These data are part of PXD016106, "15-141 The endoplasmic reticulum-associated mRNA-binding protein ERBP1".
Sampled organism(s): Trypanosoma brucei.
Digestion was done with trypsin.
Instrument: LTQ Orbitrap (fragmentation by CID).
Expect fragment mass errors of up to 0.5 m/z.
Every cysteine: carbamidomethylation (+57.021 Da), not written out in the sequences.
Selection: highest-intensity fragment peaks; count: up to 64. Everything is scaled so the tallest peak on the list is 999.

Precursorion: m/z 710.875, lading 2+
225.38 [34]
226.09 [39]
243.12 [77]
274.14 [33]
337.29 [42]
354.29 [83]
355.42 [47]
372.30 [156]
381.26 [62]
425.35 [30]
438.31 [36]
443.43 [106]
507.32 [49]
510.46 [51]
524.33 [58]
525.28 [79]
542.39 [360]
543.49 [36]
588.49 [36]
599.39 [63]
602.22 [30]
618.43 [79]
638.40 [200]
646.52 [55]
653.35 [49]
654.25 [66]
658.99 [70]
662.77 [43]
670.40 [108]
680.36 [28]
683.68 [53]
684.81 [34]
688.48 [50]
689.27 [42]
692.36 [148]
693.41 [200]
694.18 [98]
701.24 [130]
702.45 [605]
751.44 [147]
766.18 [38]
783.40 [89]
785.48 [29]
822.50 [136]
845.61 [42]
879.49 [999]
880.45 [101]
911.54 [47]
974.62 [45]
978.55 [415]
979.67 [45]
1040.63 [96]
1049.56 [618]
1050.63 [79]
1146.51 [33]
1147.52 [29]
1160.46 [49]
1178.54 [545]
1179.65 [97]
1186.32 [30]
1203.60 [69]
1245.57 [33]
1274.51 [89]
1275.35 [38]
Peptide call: NKEAVGALQEYAK [confident]
Modifications: none | Molecular formula: C62H101N17O21 | Calculated monoisotopic mass: 1419.7358 Da | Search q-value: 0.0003 | Protein: Kinesin-like protein (Tb10.61.1750, Q388B7) | Protein's organism: Trypanosoma brucei | Order not fixed by the main ion series: N1-K2, A12-K13
Fragment annotation:
b2-NH3+	226.09
b2+	243.12
b3-H2O+	354.29
b3+	372.30
y3+	381.26
b4-H2O+	425.35
b4+	443.43
b5-H2O+	524.33
b5+	542.39
b5+ 13C	543.49
b6+	599.39
y5+	638.40
b7-NH3+	653.35
b7+	670.40
y6+	751.44
b8+	783.40
y7+	822.50
y8+	879.49
y8+ 13C	880.45
b9+	911.54
y9+	978.55
y9+ 13C	979.67
b10+	1040.63
y10+	1049.56
y10+ 13C	1050.63
y11+	1178.54
y11+ 13C	1179.65
b11+	1203.60